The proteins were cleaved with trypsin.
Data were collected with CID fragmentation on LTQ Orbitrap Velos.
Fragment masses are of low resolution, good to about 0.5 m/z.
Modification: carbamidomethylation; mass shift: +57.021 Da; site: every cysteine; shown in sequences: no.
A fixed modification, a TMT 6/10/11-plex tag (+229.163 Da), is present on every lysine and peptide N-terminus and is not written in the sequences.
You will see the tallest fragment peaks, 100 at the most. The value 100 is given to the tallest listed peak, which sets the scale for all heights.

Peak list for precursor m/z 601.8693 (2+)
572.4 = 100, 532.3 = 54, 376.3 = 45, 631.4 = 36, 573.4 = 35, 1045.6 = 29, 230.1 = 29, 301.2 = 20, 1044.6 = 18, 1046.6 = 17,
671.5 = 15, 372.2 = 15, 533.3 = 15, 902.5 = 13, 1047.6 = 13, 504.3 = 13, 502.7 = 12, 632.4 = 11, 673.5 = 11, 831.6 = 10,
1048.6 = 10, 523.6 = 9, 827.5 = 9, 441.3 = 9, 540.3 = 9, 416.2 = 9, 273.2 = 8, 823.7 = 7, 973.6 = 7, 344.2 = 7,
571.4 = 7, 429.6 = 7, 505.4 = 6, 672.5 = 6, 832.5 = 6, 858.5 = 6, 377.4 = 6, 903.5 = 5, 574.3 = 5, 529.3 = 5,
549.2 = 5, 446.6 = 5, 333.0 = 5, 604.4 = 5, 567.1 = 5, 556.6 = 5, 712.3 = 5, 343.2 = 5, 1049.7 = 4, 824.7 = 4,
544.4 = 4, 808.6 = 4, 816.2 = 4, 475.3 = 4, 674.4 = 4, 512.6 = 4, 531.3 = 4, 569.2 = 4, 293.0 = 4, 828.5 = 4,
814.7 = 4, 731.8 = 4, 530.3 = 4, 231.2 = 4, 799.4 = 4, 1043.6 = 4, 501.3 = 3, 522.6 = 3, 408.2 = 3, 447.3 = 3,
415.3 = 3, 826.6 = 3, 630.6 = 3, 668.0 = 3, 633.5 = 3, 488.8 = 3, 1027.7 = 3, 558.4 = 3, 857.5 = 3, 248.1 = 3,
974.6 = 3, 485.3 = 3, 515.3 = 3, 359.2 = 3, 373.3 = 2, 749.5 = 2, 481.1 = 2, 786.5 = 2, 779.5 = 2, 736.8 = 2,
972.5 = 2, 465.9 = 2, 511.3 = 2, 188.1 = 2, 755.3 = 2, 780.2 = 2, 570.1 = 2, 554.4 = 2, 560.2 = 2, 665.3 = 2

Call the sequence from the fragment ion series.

A neutral mass of 1201.724 Da follows from the precursor at m/z 601.8693 with charge 2+.

y ions, from the C-terminus, starting at water plus a proton (19.018):
y1 376.3: +357.3 = K(+229.16)
y2 475.3: +99.0 = V
y3 572.4: +97.1 = P
y4 671.5: +99.1 = V
y5 831.6: +160.1 = C(+57.02)
y6 902.5: +70.9 = A
From: last y ion; to: whole peptide (MH+); difference: 300.2 = A with the terminal +229.16

In the b series, reading runs from the N-terminus and begins at a proton (1.007):
b1 301.2: +300.2 = A with the terminal +229.16
b2 372.2: +71.0 = A
b3 532.3: +160.1 = C(+57.02)
b4 631.4: +99.1 = V
b6 827.5: +196.1 = possibly P + V (order not shown)
Step from the last b ion to MH+ less water: 357.2 = K(+229.16)

The spectrum matches AACVPVK, whose calculated mass is 1201.726 Da.

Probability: 0.99
Interpreted peaks: {"y3": 572.4, "b3": 532.3, "y1": 376.3, "b4": 631.4, "y3 M+1": 573.4, "b1": 301.2, "y4": 671.5, "b2": 372.2, "b3 M+1": 533.3, "y6": 902.5, "a3": 504.3, "b4 M+1": 632.4, "y5": 831.6, "b6": 827.5, "y5²⁺": 416.2, "a1": 273.2, "a2": 344.2, "y4 M+1": 672.5, "y5 M+1": 832.5, "y1 M+1": 377.4, "y6 M+1": 903.5, "y2": 475.3, "b6 M+1": 828.5, "y1-NH3": 359.2, "b2 M+1": 373.3, "y3-H2O": 554.4}